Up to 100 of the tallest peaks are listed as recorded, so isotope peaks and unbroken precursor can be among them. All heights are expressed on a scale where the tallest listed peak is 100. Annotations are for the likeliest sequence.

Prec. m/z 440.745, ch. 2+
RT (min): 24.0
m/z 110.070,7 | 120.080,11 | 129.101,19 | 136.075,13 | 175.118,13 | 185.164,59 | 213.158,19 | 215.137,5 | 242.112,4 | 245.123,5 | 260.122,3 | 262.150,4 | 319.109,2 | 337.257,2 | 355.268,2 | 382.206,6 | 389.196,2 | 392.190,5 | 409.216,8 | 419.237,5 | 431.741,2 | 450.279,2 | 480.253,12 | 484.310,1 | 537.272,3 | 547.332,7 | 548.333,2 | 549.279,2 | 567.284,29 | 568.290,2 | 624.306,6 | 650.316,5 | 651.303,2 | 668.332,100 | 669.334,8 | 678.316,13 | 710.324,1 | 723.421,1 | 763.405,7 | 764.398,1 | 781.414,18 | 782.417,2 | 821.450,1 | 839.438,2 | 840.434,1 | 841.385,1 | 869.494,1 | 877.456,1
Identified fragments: y1 = 175.118, y2 = 262.150, y3 = 409.216, y4 = 480.253, y5 = 567.284, y6 = 668.332, y7 = 781.414, b2 = 213.158, y2-NH3 = 245.123, y3-NH3 = 392.190, y5-H2O = 549.279, y6-H2O = 650.316, y6-NH3 = 651.303, y7-H2O = 763.405, y7-H2O^2+ = 382.206, a2 = 185.164, precursor-H2O^2+ = 431.741, internal LT = 215.137, internal TSA-H2O = 242.112, internal TSA = 260.122, imm F = 120.080, y5 isotope = 568.290, y6 isotope = 669.334, y7 isotope = 782.417
Candidate peptides:
1. VLTSAFSR	0.99
Formula: C39H65N11O12 | Calculated monoisotopic mass: 879.4814 Da | Share of listed intensity explained: 78% | Backbone bonds with an ion: 7 of 7 | Protein match: N-terminal kinase-like protein (SCYL1, Q96KG9)

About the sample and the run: This one is from Homo sapiens. Digestion of the proteins employed trypsin. Method used for fragmentation: HCD.